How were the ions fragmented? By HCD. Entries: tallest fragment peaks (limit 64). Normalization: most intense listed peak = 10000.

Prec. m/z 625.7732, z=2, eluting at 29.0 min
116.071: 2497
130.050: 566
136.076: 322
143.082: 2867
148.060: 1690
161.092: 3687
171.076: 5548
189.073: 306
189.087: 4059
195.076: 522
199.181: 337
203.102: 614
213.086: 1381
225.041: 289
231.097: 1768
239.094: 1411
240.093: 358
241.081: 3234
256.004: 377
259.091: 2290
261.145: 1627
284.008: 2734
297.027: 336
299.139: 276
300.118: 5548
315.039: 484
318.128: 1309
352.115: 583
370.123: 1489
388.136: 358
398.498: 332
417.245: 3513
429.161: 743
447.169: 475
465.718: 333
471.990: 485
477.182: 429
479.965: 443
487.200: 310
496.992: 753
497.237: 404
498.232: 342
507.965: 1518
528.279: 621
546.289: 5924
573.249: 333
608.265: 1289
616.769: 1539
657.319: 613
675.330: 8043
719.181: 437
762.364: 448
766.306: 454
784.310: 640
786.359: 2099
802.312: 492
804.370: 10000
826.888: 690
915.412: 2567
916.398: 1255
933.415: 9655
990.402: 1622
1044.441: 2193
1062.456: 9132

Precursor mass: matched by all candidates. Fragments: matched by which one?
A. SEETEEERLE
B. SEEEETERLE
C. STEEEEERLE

C
Matched b and y ion counts: 8 for A, 5 for B and 12 for C.

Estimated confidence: 0.99
Matched peaks:
ion	m/z
y1	148.060
y2	261.145
y3	417.245
y4	546.289
y5	675.330
y6	804.370
y7	933.415
y8	1062.456
b2	189.087
b3	318.128
b4	447.169
b8	990.402
y1-H2O	130.050
y4-H2O	528.279
y5-H2O	657.319
y6-H2O	786.359
y7-H2O	915.412
y7-NH3	916.398
y8-H2O	1044.441
y9-H2O 2+	573.249
b2-H2O	171.076
b3-H2O	300.118
b4-H2O	429.161
a2	161.092
p-H2O 2+	616.769
internal TE-CO	203.102
internal TE-H2O	213.086
internal TE	231.097
internal EE-H2O	241.081
internal EE	259.091
internal EEE-H2O	370.123
internal EEE	388.136